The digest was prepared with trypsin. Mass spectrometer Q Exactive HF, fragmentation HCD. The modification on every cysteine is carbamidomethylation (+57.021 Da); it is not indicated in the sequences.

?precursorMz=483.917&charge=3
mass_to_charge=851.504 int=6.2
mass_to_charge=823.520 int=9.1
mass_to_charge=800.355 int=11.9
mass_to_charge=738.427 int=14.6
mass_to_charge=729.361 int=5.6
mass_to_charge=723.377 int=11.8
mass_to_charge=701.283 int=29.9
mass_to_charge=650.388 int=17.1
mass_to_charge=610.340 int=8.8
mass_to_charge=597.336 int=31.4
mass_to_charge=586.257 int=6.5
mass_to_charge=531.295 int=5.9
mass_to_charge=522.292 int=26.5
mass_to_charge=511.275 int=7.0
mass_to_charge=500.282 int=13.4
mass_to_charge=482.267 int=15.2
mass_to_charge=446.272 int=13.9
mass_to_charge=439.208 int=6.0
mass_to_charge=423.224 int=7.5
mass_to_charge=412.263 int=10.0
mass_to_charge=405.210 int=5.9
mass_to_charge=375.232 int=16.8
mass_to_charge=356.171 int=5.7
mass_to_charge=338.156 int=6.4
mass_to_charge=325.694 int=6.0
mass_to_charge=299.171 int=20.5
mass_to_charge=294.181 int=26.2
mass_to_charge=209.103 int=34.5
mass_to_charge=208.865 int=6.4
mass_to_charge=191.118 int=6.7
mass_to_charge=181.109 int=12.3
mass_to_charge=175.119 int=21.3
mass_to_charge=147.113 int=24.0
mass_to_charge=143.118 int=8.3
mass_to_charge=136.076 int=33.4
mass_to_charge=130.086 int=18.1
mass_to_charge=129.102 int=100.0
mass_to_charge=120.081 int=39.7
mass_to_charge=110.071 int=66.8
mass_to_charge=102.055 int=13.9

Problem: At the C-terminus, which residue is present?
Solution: Lysine [K].

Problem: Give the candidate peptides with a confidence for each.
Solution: HAFTEDVKVEFK
Confidence: confident, 99%

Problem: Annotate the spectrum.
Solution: y1 at 147.113, y2 at 294.181, y3 at 423.224, y4 at 522.292, y5 at 650.388, y5 2+ at 325.694, y6 2+ at 375.232, b2 at 209.103, b3 at 356.171, b5 at 586.257, b6 at 701.283, b7 at 800.355, y1-H2O at 129.102, y1-NH3 at 130.086, y3-H2O at 405.210, b3-H2O at 338.156, b4-H2O at 439.208, a2 at 181.109, imm E at 102.055, imm H at 110.071, imm F at 120.081

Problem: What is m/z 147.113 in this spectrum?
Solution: The peak at m/z 147.113 comes from y1, that is, the last residue (K), charge 1+.